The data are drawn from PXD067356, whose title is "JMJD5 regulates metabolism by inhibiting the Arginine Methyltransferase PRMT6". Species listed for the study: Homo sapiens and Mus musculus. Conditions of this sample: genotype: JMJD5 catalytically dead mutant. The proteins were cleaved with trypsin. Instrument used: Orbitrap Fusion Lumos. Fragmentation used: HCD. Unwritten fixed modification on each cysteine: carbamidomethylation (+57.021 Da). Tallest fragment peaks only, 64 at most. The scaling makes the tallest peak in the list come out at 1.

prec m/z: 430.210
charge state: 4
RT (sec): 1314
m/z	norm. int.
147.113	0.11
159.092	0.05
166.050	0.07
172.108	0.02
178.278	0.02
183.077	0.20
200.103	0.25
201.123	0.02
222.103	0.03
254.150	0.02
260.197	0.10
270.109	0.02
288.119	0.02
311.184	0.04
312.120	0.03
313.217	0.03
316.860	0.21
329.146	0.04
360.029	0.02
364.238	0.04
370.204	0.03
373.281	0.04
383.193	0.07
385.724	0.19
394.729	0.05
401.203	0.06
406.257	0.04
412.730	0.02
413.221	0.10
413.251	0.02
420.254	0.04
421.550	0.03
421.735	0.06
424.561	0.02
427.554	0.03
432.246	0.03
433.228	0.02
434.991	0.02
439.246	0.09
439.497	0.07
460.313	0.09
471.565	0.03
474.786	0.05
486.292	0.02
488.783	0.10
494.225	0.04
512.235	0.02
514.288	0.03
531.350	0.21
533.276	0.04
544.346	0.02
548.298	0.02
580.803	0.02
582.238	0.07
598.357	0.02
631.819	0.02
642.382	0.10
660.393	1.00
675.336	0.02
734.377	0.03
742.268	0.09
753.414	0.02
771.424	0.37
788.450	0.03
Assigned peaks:
147.11	y1 +K
582.24	y5
742.27	y6 +C
420.25	b7^2
488.78	b8^2 +H
427.55	b11^3 +CGS
631.82	b11-18^2
159.09	imm W
Proposed peptide: RRAVGIWHCGSCMK
Confidence: high
Other candidates: none
Share of listed intensity explained: 11%